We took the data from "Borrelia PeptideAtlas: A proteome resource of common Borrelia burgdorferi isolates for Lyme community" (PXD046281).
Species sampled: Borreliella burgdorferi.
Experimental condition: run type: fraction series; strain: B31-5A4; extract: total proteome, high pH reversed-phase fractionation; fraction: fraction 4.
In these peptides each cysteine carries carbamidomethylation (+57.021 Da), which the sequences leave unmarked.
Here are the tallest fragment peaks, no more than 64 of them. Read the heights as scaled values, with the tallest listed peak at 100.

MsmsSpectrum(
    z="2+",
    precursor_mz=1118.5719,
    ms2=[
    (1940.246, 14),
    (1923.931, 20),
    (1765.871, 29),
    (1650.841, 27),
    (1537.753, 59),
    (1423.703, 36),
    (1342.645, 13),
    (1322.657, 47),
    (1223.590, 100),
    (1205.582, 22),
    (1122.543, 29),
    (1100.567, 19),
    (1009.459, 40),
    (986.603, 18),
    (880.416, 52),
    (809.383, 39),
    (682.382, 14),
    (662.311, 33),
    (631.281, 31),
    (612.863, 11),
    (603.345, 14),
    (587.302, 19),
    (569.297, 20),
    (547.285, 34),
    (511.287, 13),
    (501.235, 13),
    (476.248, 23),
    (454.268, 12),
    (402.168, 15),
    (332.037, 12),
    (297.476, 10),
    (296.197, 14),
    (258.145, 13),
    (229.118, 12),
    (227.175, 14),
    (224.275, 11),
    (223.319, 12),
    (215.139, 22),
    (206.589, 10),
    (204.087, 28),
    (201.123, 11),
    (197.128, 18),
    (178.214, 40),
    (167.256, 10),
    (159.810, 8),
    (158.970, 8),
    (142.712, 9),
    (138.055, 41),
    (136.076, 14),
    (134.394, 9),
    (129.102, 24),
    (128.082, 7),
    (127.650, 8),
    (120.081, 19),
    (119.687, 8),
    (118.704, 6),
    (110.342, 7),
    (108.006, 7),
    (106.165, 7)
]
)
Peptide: unassigned
Precursor neutral mass: 2235.129 Da